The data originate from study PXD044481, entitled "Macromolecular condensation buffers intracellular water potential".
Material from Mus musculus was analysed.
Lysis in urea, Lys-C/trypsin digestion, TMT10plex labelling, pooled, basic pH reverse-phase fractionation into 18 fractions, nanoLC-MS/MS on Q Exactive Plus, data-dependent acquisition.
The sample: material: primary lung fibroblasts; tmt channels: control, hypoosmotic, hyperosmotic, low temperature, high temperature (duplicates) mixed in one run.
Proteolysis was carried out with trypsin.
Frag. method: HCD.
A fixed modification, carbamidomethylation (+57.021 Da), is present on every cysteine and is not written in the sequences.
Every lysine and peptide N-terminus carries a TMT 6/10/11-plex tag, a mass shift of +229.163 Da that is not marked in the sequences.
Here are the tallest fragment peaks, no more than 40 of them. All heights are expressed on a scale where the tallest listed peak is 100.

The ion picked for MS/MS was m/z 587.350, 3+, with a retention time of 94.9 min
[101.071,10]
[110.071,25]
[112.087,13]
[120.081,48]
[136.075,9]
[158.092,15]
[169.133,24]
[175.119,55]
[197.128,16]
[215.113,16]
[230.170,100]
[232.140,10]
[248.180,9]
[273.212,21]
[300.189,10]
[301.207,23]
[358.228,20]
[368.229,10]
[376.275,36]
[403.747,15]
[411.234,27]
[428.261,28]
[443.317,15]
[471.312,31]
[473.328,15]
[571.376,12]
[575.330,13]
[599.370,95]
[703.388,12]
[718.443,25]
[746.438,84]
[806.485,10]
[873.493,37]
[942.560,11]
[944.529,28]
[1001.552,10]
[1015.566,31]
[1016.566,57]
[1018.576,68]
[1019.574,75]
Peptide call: RWYVPPEQVK
ID confidence: low, 50%
Alternatives: other, low, 50%
Fragment annotation:
[101.071,10] "Q immonium"
[110.071,25] "?"
[112.087,13] "R-NH3 immonium"
[120.081,48] "?"
[136.075,9] "Y immonium"
[158.092,15] "?"
[169.133,24] "?"
[175.119,55] "?"
[197.128,16] "?"
[215.113,16] "?"
[230.170,100] "tag ion"
[232.140,10] "?"
[248.180,9] "?"
[273.212,21] "?"
[300.189,10] "?"
[301.207,23] "?"
[358.228,20] "?"
[368.229,10] "?"
[376.275,36] "y1"
[403.747,15] "?"
[411.234,27] "?"
[428.261,28] "?"
[443.317,15] "?"
[471.312,31] "?"
[473.328,15] "?"
[571.376,12] "?"
[575.330,13] "?"
[599.370,95] "?"
[703.388,12] "?"
[718.443,25] "?"
[746.438,84] "?"
[806.485,10] "?"
[873.493,37] "?"
[942.560,11] "?"
[944.529,28] "?"
[1001.552,10] "?"
[1015.566,31] "?"
[1016.566,57] "?"
[1018.576,68] "?"
[1019.574,75] "?"